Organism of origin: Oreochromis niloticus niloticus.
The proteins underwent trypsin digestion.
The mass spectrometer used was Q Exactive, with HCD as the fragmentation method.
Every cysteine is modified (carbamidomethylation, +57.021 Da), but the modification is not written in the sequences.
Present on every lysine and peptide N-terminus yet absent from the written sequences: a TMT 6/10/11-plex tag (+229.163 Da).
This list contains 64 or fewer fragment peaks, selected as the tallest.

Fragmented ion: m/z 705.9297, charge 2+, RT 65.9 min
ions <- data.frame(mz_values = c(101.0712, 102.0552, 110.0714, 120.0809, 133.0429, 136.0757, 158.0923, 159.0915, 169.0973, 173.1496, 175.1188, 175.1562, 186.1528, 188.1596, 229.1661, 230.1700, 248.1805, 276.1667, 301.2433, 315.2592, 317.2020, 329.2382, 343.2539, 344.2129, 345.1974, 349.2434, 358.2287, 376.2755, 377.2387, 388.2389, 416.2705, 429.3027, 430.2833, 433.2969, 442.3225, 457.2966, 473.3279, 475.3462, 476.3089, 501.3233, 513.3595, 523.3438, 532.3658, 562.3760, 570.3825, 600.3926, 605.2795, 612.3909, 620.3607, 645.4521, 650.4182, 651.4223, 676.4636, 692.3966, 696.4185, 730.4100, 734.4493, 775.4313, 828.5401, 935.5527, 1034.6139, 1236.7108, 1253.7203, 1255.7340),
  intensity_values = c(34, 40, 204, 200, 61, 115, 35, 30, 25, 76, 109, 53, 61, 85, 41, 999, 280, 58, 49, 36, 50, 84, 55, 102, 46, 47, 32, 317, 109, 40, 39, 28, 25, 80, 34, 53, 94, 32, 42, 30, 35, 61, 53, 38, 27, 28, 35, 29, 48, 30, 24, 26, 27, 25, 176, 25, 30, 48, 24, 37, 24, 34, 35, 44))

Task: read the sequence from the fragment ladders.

Converting the precursor at m/z 705.9297 (2+) to neutral mass gives 1409.845 Da.

y series, reading in from the C-terminus, initial value water plus a proton (19.018):
y1 376.2755: +357.2577 = K(+229.16)
y2 523.3438: +147.0683 = F
y? 935.5527: +412.2089 = a gap, left open
y? 1034.6139: +99.0612 = V
MH+ minus the last y ion: 376.24 = F with the terminal +229.16

b series, N-terminal residue first, counted from a proton (1.007):
b1 377.2387: +376.2314 = F with the terminal +229.16
b2 476.3089: +99.0702 = V
b? 775.4313: +299.1224 = a gap, left open
Final b -> MH+ less water: 617.41 = a gap, left open

Between the cleavages of b 775.4313 and y 523.3438, by the precursor mass: 113.08 = L/I

These steps get as far as FV[299.1224]LFK, leaving the gaps open. L stands for leucine or isoleucine, which have the same mass.

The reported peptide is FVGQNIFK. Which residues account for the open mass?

GQN accounts for the 299.1224 gap (calc. 299.123).
Total: 1409.844 Da calculated, 1409.845 Da from the precursor.

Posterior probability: 99%
Annotation:
376.2755,y1
523.3438,y2
935.5527,y6
1034.6139,y7
377.2387,b1
476.3089,b2
775.4313,b5
349.2434,a1
101.0712,imm Q
120.0809,imm F
230.1700,whole tag